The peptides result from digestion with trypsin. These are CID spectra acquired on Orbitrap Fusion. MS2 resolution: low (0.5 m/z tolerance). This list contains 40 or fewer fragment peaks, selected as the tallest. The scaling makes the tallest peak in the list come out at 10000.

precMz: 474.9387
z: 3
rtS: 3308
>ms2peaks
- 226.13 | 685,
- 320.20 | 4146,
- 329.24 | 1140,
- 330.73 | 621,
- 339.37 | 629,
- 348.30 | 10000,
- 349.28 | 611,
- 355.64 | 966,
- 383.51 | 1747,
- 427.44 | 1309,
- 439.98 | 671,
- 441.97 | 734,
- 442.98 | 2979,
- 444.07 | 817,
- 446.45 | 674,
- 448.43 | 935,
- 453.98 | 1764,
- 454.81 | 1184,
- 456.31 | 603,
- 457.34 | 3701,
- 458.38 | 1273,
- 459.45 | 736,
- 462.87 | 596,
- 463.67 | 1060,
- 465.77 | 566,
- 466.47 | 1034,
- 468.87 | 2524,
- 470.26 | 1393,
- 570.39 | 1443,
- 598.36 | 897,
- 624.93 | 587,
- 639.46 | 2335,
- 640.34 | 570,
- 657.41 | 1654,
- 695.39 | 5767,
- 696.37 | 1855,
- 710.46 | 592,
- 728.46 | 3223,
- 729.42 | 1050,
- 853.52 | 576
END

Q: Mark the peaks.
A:
470.26 → y(4)
598.36 → y(5)
695.39 → y(6)
348.30 → y(6)++
853.52 → y(8)
427.44 → y(8)++
457.34 → b(3)
570.39 → b(4)
657.41 → b(5)
329.24 → b(5)++
728.46 → b(6)
624.93 → b(11)++
339.37 → y(6)-H2O++
639.46 → b(5)-H2O
710.46 → b(6)-H2O
458.38 → b(3) 13C
640.34 → b(5)-H2O 13C
696.37 → y(6) 13C
729.42 → b(6) 13C

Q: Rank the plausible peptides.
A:
* [TMT6plex]-AGVISAPQSHAR 0.99